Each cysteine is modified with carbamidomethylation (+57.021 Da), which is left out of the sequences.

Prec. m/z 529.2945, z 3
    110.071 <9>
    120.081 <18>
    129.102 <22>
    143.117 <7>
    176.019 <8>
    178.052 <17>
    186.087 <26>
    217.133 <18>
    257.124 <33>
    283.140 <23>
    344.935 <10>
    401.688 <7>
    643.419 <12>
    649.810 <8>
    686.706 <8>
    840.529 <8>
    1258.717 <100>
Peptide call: ANAAPFEELQLVKR [fairly confident]
Chemical formula: C71H116N20O21 | Monoisotopic mass: 1584.8624 Da | Precursor mass error: -0.5 ppm | Bond coverage: 4 of 13 | Residues whose order the peaks leave open: A1-N2, P5-L9, Q10-R14
Ion assignments:
643.419 → y5
1258.717 → y10
186.087 → b2
257.124 → b3
120.081 → Imm-F

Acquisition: Species of origin: Flavobacterium johnsoniae. Conditions of this sample: strain: CJ1827 (streptomycin-resistant derivative of ATCC 17061); material: cell lysate; medium: Casitone Yeast Extract (CYE); extract: anti-GFP co-immunoprecipitation after DSSO cross-linking. Enzyme used for proteolysis: trypsin. Data were collected on Q Exactive Plus. Charge deconvolution was applied to those fragments whose charge was readable.